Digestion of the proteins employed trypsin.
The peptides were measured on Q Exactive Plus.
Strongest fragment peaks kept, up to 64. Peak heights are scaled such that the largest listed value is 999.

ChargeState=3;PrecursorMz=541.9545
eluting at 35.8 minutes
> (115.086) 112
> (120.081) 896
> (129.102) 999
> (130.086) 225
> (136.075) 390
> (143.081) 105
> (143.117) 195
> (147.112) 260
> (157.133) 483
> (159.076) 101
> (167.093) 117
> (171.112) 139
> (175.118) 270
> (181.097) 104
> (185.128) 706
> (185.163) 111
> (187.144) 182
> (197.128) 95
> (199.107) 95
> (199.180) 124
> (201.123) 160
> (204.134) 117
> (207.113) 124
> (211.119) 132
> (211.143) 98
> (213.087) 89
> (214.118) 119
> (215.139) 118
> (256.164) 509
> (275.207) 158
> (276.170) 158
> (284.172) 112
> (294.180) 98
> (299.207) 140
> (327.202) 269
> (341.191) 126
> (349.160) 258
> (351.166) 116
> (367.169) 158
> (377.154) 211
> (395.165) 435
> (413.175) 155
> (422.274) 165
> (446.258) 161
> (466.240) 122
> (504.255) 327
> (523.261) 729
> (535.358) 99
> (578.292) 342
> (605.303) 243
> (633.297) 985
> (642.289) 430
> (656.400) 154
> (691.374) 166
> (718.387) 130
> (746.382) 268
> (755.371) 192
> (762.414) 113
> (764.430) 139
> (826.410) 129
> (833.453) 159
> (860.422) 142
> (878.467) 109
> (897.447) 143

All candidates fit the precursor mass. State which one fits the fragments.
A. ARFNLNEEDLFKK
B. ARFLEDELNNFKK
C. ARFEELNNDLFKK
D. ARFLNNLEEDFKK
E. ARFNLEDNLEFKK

Pick C, ARFEELNNDLFKK.

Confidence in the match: 0.99
Interpreted peaks: immonium F 120.081, y1-H2O 129.102, y1-NH3 130.086, y1 147.112, b2-NH3 211.119, y2 275.207, y3 422.274, y11³⁺ 466.240, b4 504.255, y4 535.358, a5 605.303, b5 633.297, a6 718.387, b6 746.382, y6 764.430, b7 860.422, y7 878.467